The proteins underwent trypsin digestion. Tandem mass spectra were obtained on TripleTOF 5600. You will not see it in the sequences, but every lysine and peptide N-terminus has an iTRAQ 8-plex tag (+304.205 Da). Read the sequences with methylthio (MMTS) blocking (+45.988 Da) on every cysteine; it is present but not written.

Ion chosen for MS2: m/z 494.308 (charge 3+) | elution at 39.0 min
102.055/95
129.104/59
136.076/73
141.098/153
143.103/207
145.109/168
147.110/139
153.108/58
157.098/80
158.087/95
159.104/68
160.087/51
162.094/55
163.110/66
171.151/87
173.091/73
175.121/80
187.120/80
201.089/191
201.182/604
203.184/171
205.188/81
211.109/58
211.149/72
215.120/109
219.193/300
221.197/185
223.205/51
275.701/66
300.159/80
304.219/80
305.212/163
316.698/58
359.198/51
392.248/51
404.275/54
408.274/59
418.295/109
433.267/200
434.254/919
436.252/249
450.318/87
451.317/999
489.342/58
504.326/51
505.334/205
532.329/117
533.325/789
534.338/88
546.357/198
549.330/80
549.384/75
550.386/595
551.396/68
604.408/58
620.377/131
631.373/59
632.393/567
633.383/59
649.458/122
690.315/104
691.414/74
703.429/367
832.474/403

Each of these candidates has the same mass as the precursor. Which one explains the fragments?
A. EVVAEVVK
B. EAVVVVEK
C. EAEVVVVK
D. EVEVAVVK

A fits best. Matched b and y ions by option: 9 for A, 3 for B, 6 for C and 7 for D.

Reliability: 0.99
Explained peaks: 102.06 Imm-E; 173.09 internal AE-CO; 201.09 internal AE; 275.70 y2 2+; 300.16 internal VAE; 305.21 cleaved tag; 434.25 b1; 451.32 y1; 505.33 a2; 533.33 b2; 550.39 y2; 632.39 b3; 649.46 y3; 703.43 b4; 832.47 b5